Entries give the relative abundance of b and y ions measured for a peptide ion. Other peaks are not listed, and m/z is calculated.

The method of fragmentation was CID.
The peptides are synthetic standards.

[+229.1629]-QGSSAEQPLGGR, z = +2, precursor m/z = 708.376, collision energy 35
[
{289.162, 4} y3
{358.229, 32} b1
{402.246, 3} y4
{415.250, 11} b2
{499.299, 43} y5
{501.254, 1} y10++
{502.282, 16} b3
{589.314, 17} b4
{627.357, 73} y6
{660.351, 28} b5
{756.400, 11} y7
{789.394, 95} b6
{827.437, 14} y8
{914.469, 18} y9
{917.453, 100} b7
{1001.501, 13} y10
{1014.505, 2} b8
{1058.522, 70} y11
{1127.589, 14} b9
{1184.611, 6} b10
{1241.632, 14} b11
]

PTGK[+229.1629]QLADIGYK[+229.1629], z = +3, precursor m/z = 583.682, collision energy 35
[
{199.108, 2} b2
{307.197, 11} b4++
{371.226, 9} b5++
{376.276, 30} y1
{427.768, 20} b6++
{448.258, 1} y6++
{463.287, 21} b7++
{504.800, 4} y7++
{520.801, 100} b8++
{539.339, 28} y2
{568.829, 28} y8++
{577.343, 25} b9++
{596.361, 78} y3
{605.853, 6} b10++
{613.387, 10} b4
{687.385, 11} b11++
{709.445, 33} y4
{741.446, 6} b5
{747.458, 2} y9++
{775.969, 15} y10++
{824.472, 26} y5
{826.493, 6} y11++
{854.530, 1} b6
{895.509, 19} y6
{925.567, 1} b7
{1008.593, 5} y7
{1040.594, 2} b8
]

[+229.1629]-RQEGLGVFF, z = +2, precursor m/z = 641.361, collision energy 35
[
{313.155, 14} y2
{350.701, 1} b4++
{386.271, 6} b1
{407.243, 4} b5++
{435.753, 25} b6++
{485.288, 55} b7++
{514.330, 5} b2
{558.822, 100} b8++
{700.394, 2} b4
{813.478, 5} b5
{870.500, 10} b6
{969.568, 27} b7
{1116.636, 3} b8
]